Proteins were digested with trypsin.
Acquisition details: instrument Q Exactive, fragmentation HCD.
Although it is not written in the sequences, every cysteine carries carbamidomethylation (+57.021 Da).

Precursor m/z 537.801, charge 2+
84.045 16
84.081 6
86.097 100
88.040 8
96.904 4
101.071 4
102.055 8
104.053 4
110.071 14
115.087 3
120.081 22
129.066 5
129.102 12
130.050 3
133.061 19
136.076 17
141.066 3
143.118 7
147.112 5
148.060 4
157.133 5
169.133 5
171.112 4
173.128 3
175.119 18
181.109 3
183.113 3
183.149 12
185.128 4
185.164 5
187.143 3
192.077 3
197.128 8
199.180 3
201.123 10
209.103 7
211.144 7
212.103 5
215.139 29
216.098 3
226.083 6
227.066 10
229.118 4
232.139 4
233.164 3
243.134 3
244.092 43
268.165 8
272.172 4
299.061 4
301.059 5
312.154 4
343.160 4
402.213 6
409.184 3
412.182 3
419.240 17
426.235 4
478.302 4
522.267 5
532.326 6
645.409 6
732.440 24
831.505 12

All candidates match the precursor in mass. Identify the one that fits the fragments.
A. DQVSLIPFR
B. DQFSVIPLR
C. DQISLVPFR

DQVSLIPFR, choice A. b and y ions that find a matching peak: 8 for A, 3 for B and 4 for C.

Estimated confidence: 0.99
Fragment matches: imm(Q-NH3) 84.045; imm(L/I) 86.097; a1 88.040; imm(Q) 101.071; imm(F) 120.081; internal SL-CO 173.128; y1 175.119; internal SL-H2O 183.113; internal IP-CO 183.149; internal SL 201.123; internal IP 211.144; a2 216.098; b2-H2O 226.083; b2-NH3 227.066; b2 244.092; b3 343.160; y3-NH3 402.213; b4-H2O 412.182; y3 419.240; y4 532.326; y5 645.409; y6 732.440; y7 831.505